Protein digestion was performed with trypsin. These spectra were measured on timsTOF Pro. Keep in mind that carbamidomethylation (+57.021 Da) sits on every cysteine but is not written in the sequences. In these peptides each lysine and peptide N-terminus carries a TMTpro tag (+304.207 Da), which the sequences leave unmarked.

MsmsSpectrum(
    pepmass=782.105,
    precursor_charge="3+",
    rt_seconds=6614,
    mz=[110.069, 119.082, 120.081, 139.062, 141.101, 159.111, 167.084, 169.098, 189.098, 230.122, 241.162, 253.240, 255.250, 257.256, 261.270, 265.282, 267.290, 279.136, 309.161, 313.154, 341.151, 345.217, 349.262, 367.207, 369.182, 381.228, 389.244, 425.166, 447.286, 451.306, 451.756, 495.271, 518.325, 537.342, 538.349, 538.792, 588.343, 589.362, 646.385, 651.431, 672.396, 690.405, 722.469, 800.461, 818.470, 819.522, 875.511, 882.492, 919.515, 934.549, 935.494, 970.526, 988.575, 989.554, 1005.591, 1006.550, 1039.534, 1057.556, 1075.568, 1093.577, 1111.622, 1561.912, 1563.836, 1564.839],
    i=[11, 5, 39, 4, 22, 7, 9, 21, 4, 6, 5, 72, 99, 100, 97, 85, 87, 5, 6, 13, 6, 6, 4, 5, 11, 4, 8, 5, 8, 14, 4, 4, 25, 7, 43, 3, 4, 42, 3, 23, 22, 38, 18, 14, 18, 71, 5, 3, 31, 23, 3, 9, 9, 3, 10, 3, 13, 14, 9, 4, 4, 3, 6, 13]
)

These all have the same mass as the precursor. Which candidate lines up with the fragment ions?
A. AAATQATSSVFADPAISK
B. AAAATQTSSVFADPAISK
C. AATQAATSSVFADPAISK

Candidate B: AAAATQTSSVFADPAISK. Matched b and y ions stand at 12 for A, 14 for B and 11 for C.

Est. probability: 0.99
Fragment assignments: 538.349 = y2, 651.431 = y3, 722.469 = y4, 819.522 = y5, 934.549 = y6, 1005.591 = y7, 447.286 = b2, 518.325 = b3, 589.362 = b4, 690.405 = b5, 818.470 = b6, 919.515 = b7, 1006.550 = b8, 1093.577 = b9, 672.396 = b5-H2O, 800.461 = b6-H2O, 1075.568 = b9-H2O, 120.081 = imm. F